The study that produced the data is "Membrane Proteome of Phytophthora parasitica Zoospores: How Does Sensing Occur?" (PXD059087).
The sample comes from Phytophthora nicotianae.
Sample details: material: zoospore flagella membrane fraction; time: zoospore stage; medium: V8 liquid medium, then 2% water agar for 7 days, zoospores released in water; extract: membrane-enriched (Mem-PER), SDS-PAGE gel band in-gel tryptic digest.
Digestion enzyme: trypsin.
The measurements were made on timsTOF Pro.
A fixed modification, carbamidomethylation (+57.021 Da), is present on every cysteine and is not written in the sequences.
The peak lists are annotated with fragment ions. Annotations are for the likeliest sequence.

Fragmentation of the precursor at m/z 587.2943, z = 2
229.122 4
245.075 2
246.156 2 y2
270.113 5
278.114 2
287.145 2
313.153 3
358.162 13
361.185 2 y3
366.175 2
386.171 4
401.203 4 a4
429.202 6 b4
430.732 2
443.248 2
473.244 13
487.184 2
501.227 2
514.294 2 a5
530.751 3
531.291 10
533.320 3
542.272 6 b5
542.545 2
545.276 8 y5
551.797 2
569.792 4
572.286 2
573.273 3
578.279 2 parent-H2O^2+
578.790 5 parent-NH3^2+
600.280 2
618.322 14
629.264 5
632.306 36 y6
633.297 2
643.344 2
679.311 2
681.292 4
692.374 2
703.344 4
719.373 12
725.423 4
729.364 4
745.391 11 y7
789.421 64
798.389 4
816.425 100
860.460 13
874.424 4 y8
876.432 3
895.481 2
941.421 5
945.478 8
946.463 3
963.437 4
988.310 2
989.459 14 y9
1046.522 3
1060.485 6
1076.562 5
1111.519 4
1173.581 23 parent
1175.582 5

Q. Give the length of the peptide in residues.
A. Peptide length = 11 residues.

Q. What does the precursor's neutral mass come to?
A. Mass (neutral) 1172.574 Da, computed as (m/z − 1.00728) × 2.

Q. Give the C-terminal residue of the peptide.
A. Arginine (R)

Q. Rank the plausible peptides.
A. ALDEISSPDAR (confident)

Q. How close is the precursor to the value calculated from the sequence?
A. Calculated m/z 587.2909 implies an error of +5.7 ppm.

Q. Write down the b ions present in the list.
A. b4 and b5.

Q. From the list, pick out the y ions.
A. y2, y3, y5, y6, y7, y8 and y9.

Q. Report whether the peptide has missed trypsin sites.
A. It has none.